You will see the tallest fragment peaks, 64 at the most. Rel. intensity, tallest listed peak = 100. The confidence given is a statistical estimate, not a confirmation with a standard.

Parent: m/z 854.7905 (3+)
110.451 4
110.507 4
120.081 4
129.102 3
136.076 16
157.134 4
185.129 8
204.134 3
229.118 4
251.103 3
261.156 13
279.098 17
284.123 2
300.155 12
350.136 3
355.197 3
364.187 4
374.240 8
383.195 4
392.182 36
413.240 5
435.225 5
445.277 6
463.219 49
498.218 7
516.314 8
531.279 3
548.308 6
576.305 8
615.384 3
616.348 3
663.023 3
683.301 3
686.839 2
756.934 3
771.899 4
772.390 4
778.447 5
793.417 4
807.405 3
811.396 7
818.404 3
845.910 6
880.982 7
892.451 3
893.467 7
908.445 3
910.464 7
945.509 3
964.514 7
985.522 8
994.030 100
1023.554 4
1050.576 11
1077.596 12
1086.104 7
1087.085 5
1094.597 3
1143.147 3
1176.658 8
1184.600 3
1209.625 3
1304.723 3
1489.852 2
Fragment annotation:
  204.134 y(2)
  261.156 y(3)
  374.240 y(4)
  445.277 y(5)
  516.314 y(6)
  615.384 y(7)
  778.447 y(8)
  893.467 y(9)
  964.514 y(10)
  1077.596 y(11)
  1176.658 y(12)
  1489.852 y(15)
  880.982 y(18)^2
  945.509 y(19)^2
  994.030 y(20)^2
  1050.576 y(21)^2
  1086.104 y(22)^2
  279.098 b(2)
  392.182 b(3)
  463.219 b(4)
  576.305 b(5)
  129.102 y(1)-H2O
  985.522 y(20)-NH3^2
  251.103 a(2)
  364.187 a(3)
  435.225 a(4)
  548.308 a(5)
  157.134 internal IA-CO
  185.129 internal IA
  229.118 internal DI
  284.123 internal PEG
  300.155 internal DIA
  350.136 internal ADY
  383.195 internal PEGV
  413.240 internal DIAI
  498.218 internal PEGVD
  136.076 imm. Y
Proposed sequence: YDIAIPEGVDANKVLADYVAAIGGK
How sure: 99%
Modified residues: none | Molecular formula: C116H184N28O37 | Intensity explained: 81% | Bonds covered: 18 of 24 | Protein match: Processing peptidase (Celly_1022, F0RE89) | Position in protein: 478-502 | Precursor neutral mass: 2561.350 Da

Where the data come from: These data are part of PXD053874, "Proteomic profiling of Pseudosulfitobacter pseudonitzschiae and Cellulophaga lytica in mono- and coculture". The study covers Cellulophaga lytica and Pseudosulfitobacter pseudonitzschiae. Recorded for this sample: material: cells from agar colonies; medium: RMAR agar (1.2% agar). Digestion: trypsin. Instrument and fragmentation method: Orbitrap Exploris 480, HCD.